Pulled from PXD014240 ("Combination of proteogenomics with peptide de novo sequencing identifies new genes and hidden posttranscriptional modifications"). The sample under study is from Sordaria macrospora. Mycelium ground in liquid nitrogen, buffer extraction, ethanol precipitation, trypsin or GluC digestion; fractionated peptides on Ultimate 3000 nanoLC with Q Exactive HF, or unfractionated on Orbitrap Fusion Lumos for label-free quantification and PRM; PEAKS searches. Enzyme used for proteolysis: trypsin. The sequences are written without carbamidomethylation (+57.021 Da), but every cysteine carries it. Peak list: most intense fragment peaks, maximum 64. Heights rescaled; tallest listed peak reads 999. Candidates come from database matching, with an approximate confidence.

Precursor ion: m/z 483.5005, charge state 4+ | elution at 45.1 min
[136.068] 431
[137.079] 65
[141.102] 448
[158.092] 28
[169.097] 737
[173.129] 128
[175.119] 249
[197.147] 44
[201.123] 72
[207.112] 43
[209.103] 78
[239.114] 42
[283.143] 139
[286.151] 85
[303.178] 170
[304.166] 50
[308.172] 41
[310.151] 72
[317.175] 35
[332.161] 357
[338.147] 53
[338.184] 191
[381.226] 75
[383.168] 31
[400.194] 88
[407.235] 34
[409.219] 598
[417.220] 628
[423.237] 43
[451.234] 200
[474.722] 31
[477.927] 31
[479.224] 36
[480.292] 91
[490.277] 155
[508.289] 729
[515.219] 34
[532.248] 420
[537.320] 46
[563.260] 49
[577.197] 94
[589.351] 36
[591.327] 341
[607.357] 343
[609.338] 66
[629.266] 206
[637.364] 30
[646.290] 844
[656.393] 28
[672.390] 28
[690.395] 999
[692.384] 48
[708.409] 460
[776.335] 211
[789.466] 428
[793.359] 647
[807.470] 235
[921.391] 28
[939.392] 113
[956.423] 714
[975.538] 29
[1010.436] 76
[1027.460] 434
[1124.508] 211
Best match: VTHAVVTVPAYFNDNQR
Probability: 99%
PTMs: none
Elemental formula: C86H131N25O26
Precursor error: +1.6 ppm
Explained intensity: 85%
Backbone bonds with an ion: 15 of 16
Measured neutral mass: 1929.973 Da
Order not fixed by the main ion series: V1-T2
Peak identities:
141.102  int PA-CO
158.092  y1-NH3
169.097  int PA
173.129  a2
175.119  y1
201.123  b2
209.103  int HA
239.114  int TH
286.151  y2-NH3
303.178  y2
308.172  int HAV
310.151  int THA
332.161  int PAY
338.184  b3
381.226  a4
400.194  y3-NH3
409.219  b4
417.220  y3
480.292  a5
490.277  b5-H2O
508.289  b5
515.219  y4-NH3
532.248  y4
589.351  b6-H2O
607.357  b6
629.266  y5-NH3
646.290  y5
690.395  b7-H2O
708.409  b7
776.335  y6-NH3
789.466  b8-H2O
793.359  y6
807.470  b8
939.392  y7-NH3
956.423  y7
1010.436  y8-NH3
1027.460  y8
1124.508  y9